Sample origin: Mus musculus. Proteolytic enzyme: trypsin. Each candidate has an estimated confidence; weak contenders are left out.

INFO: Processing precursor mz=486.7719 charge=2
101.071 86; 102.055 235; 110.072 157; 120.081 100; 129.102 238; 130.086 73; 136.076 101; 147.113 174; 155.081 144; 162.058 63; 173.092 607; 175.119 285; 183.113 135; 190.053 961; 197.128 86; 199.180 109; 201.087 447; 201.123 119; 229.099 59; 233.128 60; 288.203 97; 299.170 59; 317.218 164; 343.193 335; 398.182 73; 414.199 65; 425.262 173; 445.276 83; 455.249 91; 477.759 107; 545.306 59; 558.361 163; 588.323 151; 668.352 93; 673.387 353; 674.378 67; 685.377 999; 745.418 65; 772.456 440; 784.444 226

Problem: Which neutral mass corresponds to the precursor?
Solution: M = (m/z − 1.00728) × 2 = 971.529 Da.

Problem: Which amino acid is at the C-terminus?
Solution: That is lysine (K).

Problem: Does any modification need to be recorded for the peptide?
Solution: No reportable modification.

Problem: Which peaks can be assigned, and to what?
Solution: a2 (173.09); b2 (201.09); y7 (772.46); y6 (673.39); y1-H2O (129.10); Imm-E (102.06); y1 (147.11); y3 (317.22); y5 (558.36); Imm-Q (101.07); y4 (445.28); y1-NH3 (130.09); internal-DLQG (414.20); internal-LQG (299.17)

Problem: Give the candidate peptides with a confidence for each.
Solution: AEVDLQGIK
Posterior probability: 99%
Lower-ranked matches: none close